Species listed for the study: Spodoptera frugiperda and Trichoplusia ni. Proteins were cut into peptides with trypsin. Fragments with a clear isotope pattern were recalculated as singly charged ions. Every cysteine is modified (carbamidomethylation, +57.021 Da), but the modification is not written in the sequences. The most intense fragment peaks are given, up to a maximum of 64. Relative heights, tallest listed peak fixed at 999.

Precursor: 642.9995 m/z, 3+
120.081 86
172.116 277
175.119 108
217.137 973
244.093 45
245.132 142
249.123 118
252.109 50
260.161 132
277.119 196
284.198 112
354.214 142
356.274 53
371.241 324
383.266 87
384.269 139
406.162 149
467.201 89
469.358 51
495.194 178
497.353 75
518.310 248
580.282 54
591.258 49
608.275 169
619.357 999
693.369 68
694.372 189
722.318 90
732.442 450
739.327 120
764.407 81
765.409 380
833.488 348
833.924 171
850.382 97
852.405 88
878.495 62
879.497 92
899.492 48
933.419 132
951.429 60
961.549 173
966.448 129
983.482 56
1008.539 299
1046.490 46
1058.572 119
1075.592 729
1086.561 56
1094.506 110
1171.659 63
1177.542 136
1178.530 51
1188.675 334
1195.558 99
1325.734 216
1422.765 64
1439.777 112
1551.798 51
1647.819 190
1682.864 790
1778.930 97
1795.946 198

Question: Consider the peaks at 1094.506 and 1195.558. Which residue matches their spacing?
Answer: The peaks are 101.052 apart, matching threonine (T) with residue mass 101.048.

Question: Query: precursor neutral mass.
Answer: 1925.977 Da, from (m/z − 1.00728) × 3.

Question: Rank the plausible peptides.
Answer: MINENHINQTITFPVR
Reliability: 0.99

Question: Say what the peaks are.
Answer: 175.119 y1, 371.241 y3, 518.310 y4, 619.357 y5, 732.442 y6, 833.488 y7, 961.549 y8, 1075.592 y9, 1188.675 y10, 1325.734 y11, 1439.777 y12, 1682.864 y14, 1795.946 y15, 245.132 b2, 739.327 b6, 852.405 b7, 966.448 b8, 1094.506 b9, 1195.558 b10, 354.214 y3-NH3, 1058.572 y9-NH3, 1171.659 y10-NH3, 1551.798 y13-NH3, 1778.930 y15-NH3, 1177.542 b10-H2O, 1178.530 b10-NH3, 217.137 a2, 244.093 int NE, 249.123 int TF, 252.109 int NH, 495.194 int NENH, 120.081 Imm-F